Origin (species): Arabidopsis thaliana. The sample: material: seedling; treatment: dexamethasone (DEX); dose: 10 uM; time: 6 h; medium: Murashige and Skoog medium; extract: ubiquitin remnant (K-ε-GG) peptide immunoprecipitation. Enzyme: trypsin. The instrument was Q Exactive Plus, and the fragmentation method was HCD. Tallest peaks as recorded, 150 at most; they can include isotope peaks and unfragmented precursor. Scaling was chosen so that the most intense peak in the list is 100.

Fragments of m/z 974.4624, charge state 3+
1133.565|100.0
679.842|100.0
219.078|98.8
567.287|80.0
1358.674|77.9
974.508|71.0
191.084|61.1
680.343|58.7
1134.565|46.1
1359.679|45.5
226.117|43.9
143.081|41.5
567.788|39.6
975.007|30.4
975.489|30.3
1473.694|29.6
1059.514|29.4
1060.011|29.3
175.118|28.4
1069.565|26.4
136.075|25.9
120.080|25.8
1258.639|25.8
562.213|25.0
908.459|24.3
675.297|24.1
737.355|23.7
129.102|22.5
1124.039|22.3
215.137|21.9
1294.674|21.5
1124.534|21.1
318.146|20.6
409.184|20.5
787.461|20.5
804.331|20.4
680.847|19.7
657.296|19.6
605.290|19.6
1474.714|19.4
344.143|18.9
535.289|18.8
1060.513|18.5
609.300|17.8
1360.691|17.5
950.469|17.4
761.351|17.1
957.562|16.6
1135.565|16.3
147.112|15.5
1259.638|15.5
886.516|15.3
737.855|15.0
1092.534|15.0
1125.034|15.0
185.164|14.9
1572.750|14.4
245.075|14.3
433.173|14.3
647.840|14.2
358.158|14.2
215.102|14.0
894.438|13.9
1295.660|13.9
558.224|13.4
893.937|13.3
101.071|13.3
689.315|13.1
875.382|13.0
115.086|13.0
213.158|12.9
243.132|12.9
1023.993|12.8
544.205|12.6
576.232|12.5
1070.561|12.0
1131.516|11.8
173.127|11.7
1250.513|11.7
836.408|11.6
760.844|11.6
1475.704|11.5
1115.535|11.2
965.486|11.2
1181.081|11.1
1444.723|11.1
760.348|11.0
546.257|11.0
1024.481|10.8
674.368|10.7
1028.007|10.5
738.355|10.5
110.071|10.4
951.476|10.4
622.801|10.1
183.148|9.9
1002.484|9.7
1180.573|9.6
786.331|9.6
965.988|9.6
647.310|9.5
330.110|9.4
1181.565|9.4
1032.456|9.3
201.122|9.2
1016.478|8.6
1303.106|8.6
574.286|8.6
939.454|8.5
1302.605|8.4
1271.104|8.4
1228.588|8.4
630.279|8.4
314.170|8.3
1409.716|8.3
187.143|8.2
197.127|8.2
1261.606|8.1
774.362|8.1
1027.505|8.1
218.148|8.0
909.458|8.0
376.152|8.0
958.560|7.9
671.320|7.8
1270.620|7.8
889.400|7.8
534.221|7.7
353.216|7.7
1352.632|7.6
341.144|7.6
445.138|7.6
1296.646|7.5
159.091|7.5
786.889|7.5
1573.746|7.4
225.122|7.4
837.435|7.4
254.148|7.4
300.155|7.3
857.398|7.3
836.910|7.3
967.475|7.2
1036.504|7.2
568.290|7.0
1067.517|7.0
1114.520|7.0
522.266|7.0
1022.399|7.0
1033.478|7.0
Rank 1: SMVDELEAM[Oxidation]LDVVDPQPQGK[GG]SLSM[Oxidation]R
Posterior probability: 0.99
PTMs: oxidation on M9, a diglycine remnant of ubiquitin on K20 and oxidation on M24
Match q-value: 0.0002
Neutral mass: 2920.365 Da
Residues whose order the peaks leave open: S1-M2, P15-Q16, G19-K20, S23-M24
Ions assigned:
y1	175.118
y3	409.184
y4	522.266
y5	609.300
y7	908.459
y8	1036.504
y9	1133.565
y9++	567.287
y11	1358.674
y11++	679.842
y12	1473.694
y12++	737.355
y13++	786.889
y15++	893.937
y16++	950.469
y17++	1023.993
y18++	1059.514
y19++	1124.039
y20++	1180.573
y22++	1302.605
b2	219.078
b3	318.146
b4	433.173
b5	562.213
b6	675.297
b7	804.331
b8	875.382
b9	1022.399
b11	1250.513
y9-CH4SO	1069.565
y9-CH4SO++	535.289
y10-NH3++	622.801
y11-CH4SO	1294.674
y11-CH4SO++	647.840
y11-NH3++	671.320
b5-H2O	544.205
b7-H2O	786.331
a2	191.084
a5	534.221
SL-CO internal	173.127
SL internal	201.122
VD internal	215.102
EL-CO internal	215.137
EL-H2O internal	225.122
PQ internal	226.117
EL internal	243.132
DE internal	245.075
LEA internal	314.170
DPQ internal	341.144
VDE internal	344.143
DEL internal	358.158
M[Oxidation]LD internal	376.152
Q immonium	101.071
y9++ isotope	567.788
y9++ 2nd isotope	568.290
y11++ isotope	680.343
y11++ 2nd isotope	680.847
y12++ isotope	737.855
y12++ 2nd isotope	738.355
y15++ isotope	894.438
y7 isotope	909.458
y18++ isotope	1060.011
y18++ 2nd isotope	1060.513
y9-CH4SO isotope	1070.561
y19++ isotope	1124.534
y19++ 2nd isotope	1125.034
y9 isotope	1134.565
y9 2nd isotope	1135.565
y20++ isotope	1181.081
y22++ isotope	1303.106
y11 isotope	1359.679
y11 2nd isotope	1360.691